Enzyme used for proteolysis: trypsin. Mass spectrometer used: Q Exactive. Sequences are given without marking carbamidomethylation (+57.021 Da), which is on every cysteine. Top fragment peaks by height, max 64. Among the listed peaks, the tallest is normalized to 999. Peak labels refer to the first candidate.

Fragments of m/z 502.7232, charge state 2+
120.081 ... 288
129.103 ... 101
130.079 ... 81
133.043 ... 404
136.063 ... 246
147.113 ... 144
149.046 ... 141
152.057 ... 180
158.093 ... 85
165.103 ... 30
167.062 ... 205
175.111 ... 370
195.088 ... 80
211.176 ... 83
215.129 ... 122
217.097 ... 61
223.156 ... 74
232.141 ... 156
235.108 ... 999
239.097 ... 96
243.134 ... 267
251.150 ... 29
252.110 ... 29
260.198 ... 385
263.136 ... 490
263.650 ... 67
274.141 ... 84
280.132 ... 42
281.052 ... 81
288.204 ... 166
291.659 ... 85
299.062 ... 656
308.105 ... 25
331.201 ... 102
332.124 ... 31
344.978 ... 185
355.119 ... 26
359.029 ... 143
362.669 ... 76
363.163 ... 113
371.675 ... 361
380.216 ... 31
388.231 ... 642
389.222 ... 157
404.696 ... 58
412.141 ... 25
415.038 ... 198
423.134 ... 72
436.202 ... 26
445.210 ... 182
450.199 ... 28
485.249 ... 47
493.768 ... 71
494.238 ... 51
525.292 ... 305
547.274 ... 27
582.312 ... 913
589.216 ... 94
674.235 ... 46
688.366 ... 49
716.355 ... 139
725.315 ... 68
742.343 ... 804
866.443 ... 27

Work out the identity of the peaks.
232.141 = y2 | 388.231 = y4 | 525.292 = y5 | 582.312 = y6 | 291.659 = y6++ | 742.343 = y7 | 371.675 = y7++ | 445.210 = y8++ | 423.134 = b3 | 674.235 = b6 | 158.093 = y1-NH3 | 725.315 = y7-NH3 | 363.163 = y7-NH3++ | 235.108 = a2 | 195.088 = int(GH) | 252.110 = int(GHG) | 308.105 = int(FC) | 355.119 = int(CGH) | 412.141 = int(CGHG) | 120.081 = imm(F) | 133.043 = imm(C(cam))

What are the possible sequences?
DFCGHGVGR, very strong

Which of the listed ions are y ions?
y2, y4, y5, y6, y7 and y8.

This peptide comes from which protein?
Methionine aminopeptidase (map, Q57CL4), residues 180 to 188.